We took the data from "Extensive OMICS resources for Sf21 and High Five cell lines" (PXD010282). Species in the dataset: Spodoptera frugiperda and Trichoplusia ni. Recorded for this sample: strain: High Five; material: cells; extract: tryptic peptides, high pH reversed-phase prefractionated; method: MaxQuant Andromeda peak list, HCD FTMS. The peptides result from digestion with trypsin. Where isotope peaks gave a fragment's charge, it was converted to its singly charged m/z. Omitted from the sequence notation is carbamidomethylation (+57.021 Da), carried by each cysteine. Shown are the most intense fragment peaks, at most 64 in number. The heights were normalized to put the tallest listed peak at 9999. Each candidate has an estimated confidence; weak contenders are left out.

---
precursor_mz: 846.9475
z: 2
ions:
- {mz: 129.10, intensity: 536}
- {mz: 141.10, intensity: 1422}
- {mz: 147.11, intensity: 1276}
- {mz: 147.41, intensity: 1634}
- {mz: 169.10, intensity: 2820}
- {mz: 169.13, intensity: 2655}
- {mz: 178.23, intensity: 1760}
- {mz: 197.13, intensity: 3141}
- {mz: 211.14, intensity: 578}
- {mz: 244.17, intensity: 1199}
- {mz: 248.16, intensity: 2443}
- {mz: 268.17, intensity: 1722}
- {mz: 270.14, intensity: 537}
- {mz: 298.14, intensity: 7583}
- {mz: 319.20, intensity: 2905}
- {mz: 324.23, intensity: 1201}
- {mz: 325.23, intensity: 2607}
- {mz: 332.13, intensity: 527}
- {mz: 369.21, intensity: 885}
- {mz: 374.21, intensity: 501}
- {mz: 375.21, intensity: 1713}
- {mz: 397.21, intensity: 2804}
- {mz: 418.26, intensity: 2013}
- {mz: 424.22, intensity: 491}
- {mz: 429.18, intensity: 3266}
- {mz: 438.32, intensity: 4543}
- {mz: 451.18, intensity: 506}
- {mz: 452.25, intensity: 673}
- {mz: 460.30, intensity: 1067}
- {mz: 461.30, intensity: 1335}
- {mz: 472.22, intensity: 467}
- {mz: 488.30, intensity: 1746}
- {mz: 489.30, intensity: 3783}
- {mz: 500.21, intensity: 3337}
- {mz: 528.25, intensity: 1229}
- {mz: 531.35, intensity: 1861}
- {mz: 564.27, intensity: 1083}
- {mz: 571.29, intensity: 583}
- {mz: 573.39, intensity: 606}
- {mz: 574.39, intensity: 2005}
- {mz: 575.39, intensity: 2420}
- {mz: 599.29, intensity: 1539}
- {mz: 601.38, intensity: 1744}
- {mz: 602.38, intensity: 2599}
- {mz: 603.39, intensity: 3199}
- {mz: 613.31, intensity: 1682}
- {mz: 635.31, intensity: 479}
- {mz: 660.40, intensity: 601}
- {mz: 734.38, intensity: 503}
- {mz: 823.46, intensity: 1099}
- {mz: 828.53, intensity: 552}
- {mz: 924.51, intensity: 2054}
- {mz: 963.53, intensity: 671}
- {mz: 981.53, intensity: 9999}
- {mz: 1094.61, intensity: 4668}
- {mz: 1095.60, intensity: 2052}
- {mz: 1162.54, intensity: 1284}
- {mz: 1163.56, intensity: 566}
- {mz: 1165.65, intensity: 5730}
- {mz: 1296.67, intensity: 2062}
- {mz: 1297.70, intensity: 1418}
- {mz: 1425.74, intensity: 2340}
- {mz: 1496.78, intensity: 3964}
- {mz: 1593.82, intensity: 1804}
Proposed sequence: VPAEMALGTYEIVATK [near certain]
Modifications: none
Chemical formula: C76H125N17O24S
Cleavages seen: 15 of 15
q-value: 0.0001
Taxon: Trichoplusia ni
Observed mass: 1691.880 Da
Order taken from the database: none
Peak annotations:
- y1-18, 129.10
- int PA-28, 141.10
- y1, 147.11
- int PA, 169.10
- a2, 169.13
- b2, 197.13
- y2, 248.16
- b3, 268.17
- int PAE, 298.14
- y3, 319.20
- int AEM, 332.13
- a4, 369.21
- b4, 397.21
- y4, 418.26
- int PAEM, 429.18
- int GTYE, 451.18
- b5, 528.25
- y5, 531.35
- a6, 571.29
- b6, 599.29
- int PAEMAL, 613.31
- y6, 660.40
- y7, 823.46
- y8, 924.51
- y9-18, 963.53
- y9, 981.53
- y10, 1094.61
- b11, 1162.54
- y11, 1165.65
- y12, 1296.67
- y13, 1425.74
- y14, 1496.78
- y15, 1593.82